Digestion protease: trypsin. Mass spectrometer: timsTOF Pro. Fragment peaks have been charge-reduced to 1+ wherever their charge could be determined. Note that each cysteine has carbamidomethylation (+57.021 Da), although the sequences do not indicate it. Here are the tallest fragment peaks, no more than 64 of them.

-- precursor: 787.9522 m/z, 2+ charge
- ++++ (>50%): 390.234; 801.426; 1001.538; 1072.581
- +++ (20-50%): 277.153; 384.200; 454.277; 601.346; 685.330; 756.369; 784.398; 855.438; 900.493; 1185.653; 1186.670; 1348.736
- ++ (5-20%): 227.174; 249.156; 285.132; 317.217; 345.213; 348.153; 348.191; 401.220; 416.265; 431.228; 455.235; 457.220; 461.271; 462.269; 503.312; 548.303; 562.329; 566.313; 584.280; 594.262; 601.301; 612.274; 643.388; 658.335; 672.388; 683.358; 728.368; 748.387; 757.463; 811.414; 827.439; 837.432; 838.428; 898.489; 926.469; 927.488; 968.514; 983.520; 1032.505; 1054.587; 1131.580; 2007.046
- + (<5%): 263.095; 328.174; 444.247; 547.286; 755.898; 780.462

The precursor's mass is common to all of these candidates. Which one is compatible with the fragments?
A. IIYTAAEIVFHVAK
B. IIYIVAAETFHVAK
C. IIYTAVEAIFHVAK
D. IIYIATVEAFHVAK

Option: D; peptide: IIYIATVEAFHVAK. Matches among the b and y ions: 8 for A, 8 for B, 8 for C and 13 for D.

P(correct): 99%
Assigned peaks:
m/z 1072.58: y10+
m/z 390.23: b3+
m/z 1001.54: y9+
m/z 801.43: y7+
m/z 454.28: y4+
m/z 900.49: y8+
m/z 277.15: int(IY)
m/z 601.35: y5+
m/z 1348.74: y12+
m/z 784.40: y7-NH3+
m/z 384.20: int(FHV)
m/z 1185.65: y11+
m/z 672.39: y6+
m/z 317.22: y3+
m/z 227.17: b2+
m/z 348.19: int(YIA)
m/z 285.13: int(FH)
m/z 983.52: y9-H2O+
m/z 1054.59: y10-H2O+
m/z 348.15: int(EAF)
m/z 401.22: y7++